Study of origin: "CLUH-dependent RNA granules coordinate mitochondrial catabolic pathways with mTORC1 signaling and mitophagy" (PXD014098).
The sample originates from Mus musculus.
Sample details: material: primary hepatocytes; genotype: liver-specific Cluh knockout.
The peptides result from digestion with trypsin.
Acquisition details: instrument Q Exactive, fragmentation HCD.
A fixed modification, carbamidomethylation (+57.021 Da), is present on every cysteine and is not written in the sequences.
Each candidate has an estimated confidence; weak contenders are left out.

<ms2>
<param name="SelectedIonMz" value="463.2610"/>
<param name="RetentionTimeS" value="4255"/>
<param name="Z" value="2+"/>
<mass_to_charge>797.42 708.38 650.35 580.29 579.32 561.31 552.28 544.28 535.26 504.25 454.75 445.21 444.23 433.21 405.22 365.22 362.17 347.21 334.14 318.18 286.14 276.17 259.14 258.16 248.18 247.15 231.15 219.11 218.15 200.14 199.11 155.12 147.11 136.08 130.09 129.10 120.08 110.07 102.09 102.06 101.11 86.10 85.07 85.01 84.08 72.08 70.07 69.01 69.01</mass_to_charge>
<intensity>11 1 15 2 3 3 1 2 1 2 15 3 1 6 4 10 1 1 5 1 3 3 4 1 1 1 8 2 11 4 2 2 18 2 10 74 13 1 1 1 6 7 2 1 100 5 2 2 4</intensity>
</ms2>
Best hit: KFADVFAK [0.99]
Backbone bonds with an ion: 6 of 7
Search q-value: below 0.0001
Measured neutral mass: 924.507 Da
Explained peaks: 147.11 is y1; 218.15 is y2; 365.22 is y3; 579.32 is y5; 650.35 is y6; 797.42 is y7; 276.17 is b2; 347.21 is b3; 561.31 is b5; 708.38 is b6; 129.10 is y1-H2O; 130.09 is y1-NH3; 200.14 is y2-H2O; 258.16 is b2-H2O; 259.14 is b2-NH3; 444.23 is b4-H2O; 445.21 is b4-NH3; 544.28 is b5-NH3; 101.11 is a1; 248.18 is a2; 454.75 is precursor-NH3²⁺; 286.14 is internal ADV; 318.18 is internal VFA; 334.14 is internal FAD; 362.17 is internal DVF; 433.21 is internal FADV; 72.08 is imm(V); 84.08 is imm(K-NH3); 120.08 is imm(F)